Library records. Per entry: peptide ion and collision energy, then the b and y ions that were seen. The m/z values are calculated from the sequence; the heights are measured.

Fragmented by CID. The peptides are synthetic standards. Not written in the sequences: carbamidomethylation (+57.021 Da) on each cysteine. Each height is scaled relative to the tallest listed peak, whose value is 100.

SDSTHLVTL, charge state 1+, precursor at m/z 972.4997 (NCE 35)
```
290.098, 1 b3
332.218, 1 y3
391.146, 1 b4
445.302, 1 y4
528.205, 8 b5
582.361, 4 y5
641.289, 44 b6
683.409, 1 y6
740.357, 100 b7
770.441, 5 y7
841.405, 31 b8
885.468, 1 y8
```

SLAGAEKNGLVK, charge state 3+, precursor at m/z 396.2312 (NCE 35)
```
147.113, 2 y1
180.136, 1 y3^2
201.123, 15 b2
208.647, 1 y4^2
246.181, 1 y2
272.160, 2 b3
329.182, 1 b4
329.716, 3 y6^2
359.265, 1 y3
386.203, 1 b8^2
400.219, 1 b5
414.714, 1 b9^2
416.287, 1 y4
429.756, 1 y8^2
458.267, 15 y9^2
471.256, 1 b10^2
493.785, 100 y10^2
520.790, 2 b11^2
529.262, 4 b6
530.330, 2 y5
550.327, 3 y11^2
657.357, 1 b7
658.425, 1 y6
771.400, 1 b8
787.467, 1 y7
858.504, 1 y8
915.526, 1 y9
941.505, 1 b10
```

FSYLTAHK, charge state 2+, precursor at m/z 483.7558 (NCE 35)
```
147.113, 2 y1
228.632, 1 y4^2
235.108, 25 b2
284.172, 5 y2
285.174, 1 y5^2
355.209, 11 y3
366.706, 40 y6^2
398.171, 13 b3
410.222, 30 y7^2
410.703, 30 b7^2
456.257, 52 y4
511.255, 5 b4
569.341, 53 y5
612.303, 2 b5
683.340, 2 b6
732.404, 100 y6
819.436, 25 y7
820.399, 26 b7
```

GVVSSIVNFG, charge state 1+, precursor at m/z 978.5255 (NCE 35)
```
337.151, 2 y3
343.198, 2 b4
430.230, 1 b5
436.219, 5 y4
543.314, 16 b6
549.303, 3 y5
636.335, 2 y6
642.382, 23 b7
723.367, 10 y7
756.425, 27 b8
822.436, 54 y8
903.493, 100 b9
921.504, 1 y9
```

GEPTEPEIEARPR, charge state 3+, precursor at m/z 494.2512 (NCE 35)
```
175.119, 3 y1
187.071, 96 b2
250.159, 8 y4^2
272.172, 6 y2
284.124, 8 b3
314.680, 1 y5^2
371.222, 12 y6^2
385.172, 9 b4
435.743, 1 y7^2
484.270, 100 y8^2
499.310, 1 y4
514.214, 23 b5
548.791, 27 y9^2
599.315, 53 y10^2
605.291, 12 b11^2
611.267, 3 b6
741.437, 2 y6
982.436, 1 b9
```

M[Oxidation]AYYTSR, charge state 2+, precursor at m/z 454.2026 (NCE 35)
```
175.119, 41 y1
219.080, 38 b2
262.151, 16 y2
345.166, 16 y5^2
363.199, 24 y3
382.143, 67 b3
526.262, 100 y4
545.206, 15 b4
646.254, 28 b5
689.325, 85 y5
733.286, 19 b6
760.362, 20 y6
```